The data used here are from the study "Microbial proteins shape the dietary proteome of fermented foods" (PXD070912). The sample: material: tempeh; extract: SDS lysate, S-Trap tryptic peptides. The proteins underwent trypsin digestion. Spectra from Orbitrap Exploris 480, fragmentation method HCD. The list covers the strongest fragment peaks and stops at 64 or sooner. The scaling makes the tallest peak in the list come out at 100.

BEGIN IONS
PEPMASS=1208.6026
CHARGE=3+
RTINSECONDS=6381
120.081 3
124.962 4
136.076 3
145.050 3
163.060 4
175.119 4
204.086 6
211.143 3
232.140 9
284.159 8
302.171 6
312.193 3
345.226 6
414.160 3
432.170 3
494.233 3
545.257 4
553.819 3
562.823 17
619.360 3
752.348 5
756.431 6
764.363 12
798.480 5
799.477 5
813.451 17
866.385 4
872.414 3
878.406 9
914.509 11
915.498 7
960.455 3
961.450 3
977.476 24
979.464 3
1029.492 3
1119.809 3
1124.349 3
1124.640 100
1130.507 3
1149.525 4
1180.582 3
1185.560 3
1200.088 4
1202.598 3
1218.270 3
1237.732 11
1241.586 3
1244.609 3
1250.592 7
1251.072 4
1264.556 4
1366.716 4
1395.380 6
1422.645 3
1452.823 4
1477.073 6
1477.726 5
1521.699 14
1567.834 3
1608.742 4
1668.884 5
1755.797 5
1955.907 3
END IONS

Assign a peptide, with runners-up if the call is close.
1. HAGDLGNVNVGDDGTVSFSITDSQIPLTGPNSIIGR (99%)

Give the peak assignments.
{"120.081": "F immonium", "175.119": "y1", "211.143": "IP internal", "232.140": "y2", "284.159": "SIT-H2O internal", "302.171": "SIT internal", "312.193": "PLT internal", "345.226": "y3", "432.170": "TDSQ internal", "494.233": "b5", "553.819": "y11-H2O++", "562.823": "y11++", "619.360": "y12++", "752.348": "b16-H2O++", "756.431": "y7", "764.363": "b8", "813.451": "y8", "878.406": "b9", "914.509": "y9", "960.455": "b10-NH3", "961.450": "b10-NH3 13C", "977.476": "b10", "1124.640": "y11", "1149.525": "b12", "1202.598": "precursor-H2O+++", "1237.732": "y12", "1241.586": "b25-H2O++", "1250.592": "b25++", "1264.556": "b13", "1422.645": "b15", "1452.823": "y14", "1521.699": "b16", "1567.834": "y15", "1608.742": "b17", "1668.884": "y16", "1755.797": "b18", "1955.907": "b20"}